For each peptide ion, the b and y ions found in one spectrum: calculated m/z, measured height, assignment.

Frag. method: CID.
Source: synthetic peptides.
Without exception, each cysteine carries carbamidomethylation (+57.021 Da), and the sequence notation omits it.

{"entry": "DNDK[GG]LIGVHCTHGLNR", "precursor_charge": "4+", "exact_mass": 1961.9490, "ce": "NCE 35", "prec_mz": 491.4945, "data": [[575.780,100,"y10^2+"],[578.634,48,"y14^3+"],[459.267,36,"y4"],[384.189,33,"y10^3+"],[421.884,26,"y11^3+"],[632.322,26,"y11^2+"],[540.291,25,"y13^3+"],[332.159,13,"y8^3+"],[700.326,12,"b5"],[497.735,11,"y8^2+"],[521.244,6,"b13^3+"],[365.182,5,"y9^3+"],[429.206,5,"y7^2+"],[547.270,5,"y9^2+"],[688.864,5,"y12^2+"],[230.077,4,"b2"],[435.719,4,"b7^2+"],[502.237,4,"b12^3+"],[422.868,3,"b10^3+"],[587.242,3,"b4"],[596.326,3,"y5"],[697.374,3,"y6"],[199.447,2,"y5^3+"],[298.667,2,"y5^2+"],[345.104,2,"b3"],[402.246,2,"y3"],[407.209,2,"b6^2+"],[456.551,2,"b11^3+"],[553.783,2,"b9^2+"],[596.953,2,"b15^3+"],[684.322,2,"b11^2+"],[813.410,2,"b6"],[857.405,2,"y7"],[870.432,2,"b7"],[201.627,1,"y3^2+"],[294.125,1,"b4^2+"],[350.667,1,"b5^2+"],[752.852,1,"b12^2+"]]}

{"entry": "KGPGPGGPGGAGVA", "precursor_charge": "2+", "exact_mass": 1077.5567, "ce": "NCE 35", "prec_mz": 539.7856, "data": [[495.262,100,"b13^2+"],[890.448,13,"b12"],[445.728,12,"b12^2+"],[833.426,10,"b11"],[551.294,7,"b7"],[340.198,5,"b4"],[494.272,5,"b6"],[762.389,4,"b10"],[528.278,3,"y7"],[705.368,3,"b9"],[893.448,3,"y12"],[189.123,2,"y2"],[246.145,2,"y3"],[437.251,2,"b5"],[739.373,2,"y10"],[186.124,1,"b2"],[417.217,1,"b11^2+"],[431.225,1,"y6"],[585.299,1,"y8"]]}

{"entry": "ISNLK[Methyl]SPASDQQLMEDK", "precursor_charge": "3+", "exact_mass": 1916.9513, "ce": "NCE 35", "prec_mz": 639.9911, "data": [[631.290,100,"y11^2+"],[859.425,66,"y15^2+"],[522.223,59,"y4"],[764.395,59,"b14^2+"],[698.875,44,"b13^2+"],[828.917,40,"b15^2+"],[514.275,36,"b10^2+"],[582.764,36,"y10^2+"],[763.365,34,"y6"],[886.430,33,"b16^2+"],[578.304,31,"b11^2+"],[902.941,31,"y16^2+"],[391.182,29,"y3"],[547.245,29,"y9^2+"],[825.483,29,"b8"],[382.186,25,"y6^2+"],[635.307,22,"y5"],[891.424,21,"y7"],[262.140,17,"y2"],[570.361,16,"b5"],[446.216,15,"y7^2+"],[413.245,14,"b8^2+"],[912.515,12,"b9"],[657.393,11,"b6"],[674.806,11,"y12^2+"],[745.861,11,"y13^2+"],[1093.483,10,"y9"],[428.250,9,"b4"],[1006.451,9,"y8"],[1027.542,9,"b10"],[456.761,7,"b9^2+"],[503.729,7,"y8^2+"],[201.123,5,"b2"],[315.166,5,"b3"],[377.727,4,"b7^2+"],[754.446,4,"b7"],[802.403,4,"y14^2+"],[1155.600,3,"b11"],[285.684,2,"b5^2+"],[329.200,2,"b6^2+"]]}

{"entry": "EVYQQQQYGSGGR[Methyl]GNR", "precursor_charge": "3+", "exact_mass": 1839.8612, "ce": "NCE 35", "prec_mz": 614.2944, "data": [[661.321,100,"y12^2+"],[597.292,71,"y11^2+"],[806.882,60,"y14^2+"],[725.351,50,"y13^2+"],[533.263,49,"y10^2+"],[469.234,32,"y9^2+"],[387.702,29,"y8^2+"],[630.343,9,"y6"],[717.375,6,"y7"],[315.675,4,"y6^2+"],[359.191,4,"y7^2+"],[229.118,3,"b2"],[346.183,3,"y3"],[392.182,1,"b3"],[520.240,1,"b4"],[648.299,1,"b5"]]}

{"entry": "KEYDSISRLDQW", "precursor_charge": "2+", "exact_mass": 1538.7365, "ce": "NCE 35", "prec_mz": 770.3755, "data": [[1004.516,100,"y8"],[1207.595,98,"b10"],[668.331,73,"b11^2+"],[536.235,57,"b4"],[1282.606,53,"y10"],[804.400,44,"y6"],[1411.649,38,"y11"],[604.301,26,"b10^2+"],[1119.543,24,"y9"],[917.484,18,"y7"],[1092.568,18,"b9"],[717.368,17,"y5"],[333.156,15,"y2"],[736.351,13,"b6"],[979.484,13,"b8"],[421.208,8,"b3"],[402.704,7,"y6^2+"],[1335.654,7,"b11"],[623.267,6,"b5"],[823.383,6,"b7"],[706.328,5,"y11^2+"],[258.145,4,"b2"],[490.246,4,"b8^2+"],[546.788,4,"b9^2+"],[561.267,4,"y4"],[641.807,4,"y10^2+"],[448.183,2,"y3"],[459.246,1,"y7^2+"]]}